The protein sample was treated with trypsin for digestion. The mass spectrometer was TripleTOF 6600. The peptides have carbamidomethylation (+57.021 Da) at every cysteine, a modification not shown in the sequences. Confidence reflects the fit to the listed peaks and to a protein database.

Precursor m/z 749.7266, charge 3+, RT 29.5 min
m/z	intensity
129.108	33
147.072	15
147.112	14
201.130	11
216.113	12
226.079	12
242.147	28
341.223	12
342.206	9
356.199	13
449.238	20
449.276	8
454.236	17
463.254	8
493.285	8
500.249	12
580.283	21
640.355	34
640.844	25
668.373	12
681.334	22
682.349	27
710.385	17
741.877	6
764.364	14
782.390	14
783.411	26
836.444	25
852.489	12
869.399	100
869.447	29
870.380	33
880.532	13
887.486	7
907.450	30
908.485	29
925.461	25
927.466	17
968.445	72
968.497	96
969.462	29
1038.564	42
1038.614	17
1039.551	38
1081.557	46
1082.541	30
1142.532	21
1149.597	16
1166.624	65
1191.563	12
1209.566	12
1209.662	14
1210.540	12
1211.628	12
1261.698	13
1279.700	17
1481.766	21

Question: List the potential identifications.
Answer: ENAGKPLSGAIQIVSTTMSSQK
Probability correct: 99%

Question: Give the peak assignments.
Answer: 147.112 (y(1)), 449.238 (y(4)), 580.283 (y(5)), 681.334 (y(6)), 869.399 (y(8)), 1081.557 (y(10)), 500.249 (b(5)), 710.385 (b(7)), 925.461 (b(10)), 1038.564 (b(11)), 1166.624 (b(12)), 1279.700 (b(13)), 640.355 (b(13)++), 216.113 (y(4)-H2O++), 764.364 (y(7)-H2O), 226.079 (b(2)-H2O), 907.450 (b(10)-H2O), 454.236 (b(10)-H2O++), 1149.597 (b(12)-NH3), 1261.698 (b(13)-H2O)

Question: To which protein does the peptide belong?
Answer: EF hand (X801_02608, A0A1S8X442), residues 84 to 105.